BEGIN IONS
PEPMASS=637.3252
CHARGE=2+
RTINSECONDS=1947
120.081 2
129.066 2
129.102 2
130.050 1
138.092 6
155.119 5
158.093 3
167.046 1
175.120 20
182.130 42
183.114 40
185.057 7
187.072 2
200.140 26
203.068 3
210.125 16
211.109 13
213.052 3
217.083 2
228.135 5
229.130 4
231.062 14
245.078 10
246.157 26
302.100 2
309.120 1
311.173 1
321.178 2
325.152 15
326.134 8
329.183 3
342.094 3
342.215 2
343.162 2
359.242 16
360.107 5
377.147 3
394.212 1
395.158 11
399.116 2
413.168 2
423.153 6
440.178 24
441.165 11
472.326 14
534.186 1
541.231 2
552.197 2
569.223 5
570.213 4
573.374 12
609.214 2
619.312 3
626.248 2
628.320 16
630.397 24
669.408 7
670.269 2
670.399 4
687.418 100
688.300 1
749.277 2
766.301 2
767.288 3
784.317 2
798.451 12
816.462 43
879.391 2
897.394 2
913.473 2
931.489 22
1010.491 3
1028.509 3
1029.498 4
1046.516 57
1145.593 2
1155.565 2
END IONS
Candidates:
1. QVDDEGGTLIAR, confident
Modifications: none
Elemental formula: C52H88N16O21
Calculated monoisotopic mass: 1272.6310 Da
Mass error: +3.8 ppm
Source protein: Zinc finger FYVE domain-containing protein 1 (ZFYVE1, Q9HBF4)
Taxon: Homo sapiens
Peak annotations: y1-NH3 = 158.093, y1 = 175.120, int(EG) = 187.072, a2 = 200.140, int(DD-CO) = 203.068, b2-H2O = 210.125, b2-NH3 = 211.109, int(DE-CO) = 217.083, b2 = 228.135, y2-NH3 = 229.130, int(DD) = 231.062, int(DE) = 245.078, y2 = 246.157, int(DEG) = 302.100, b3-H2O = 325.152, b3-NH3 = 326.134, int(GGTL) = 329.183, int(DDE-H2O) = 342.094, y3-NH3 = 342.215, b3 = 343.162, y3 = 359.242, int(DDE) = 360.107, b4-H2O = 440.178, b4-NH3 = 441.165, y4 = 472.326, b5-H2O = 569.223, y5 = 573.374, b6-H2O = 626.248, precursor-H2O++ = 628.320, y6 = 630.397, y7-H2O = 669.408, y7 = 687.418, b8-H2O = 784.317, y8-H2O = 798.451, y8 = 816.462, b9-H2O = 897.394, y9-H2O = 913.473, y9 = 931.489, b10-H2O = 1010.491, y10-NH3 = 1029.498, y10 = 1046.516, y11 = 1145.593

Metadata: Species of origin: Homo sapiens. Frag. method: HCD.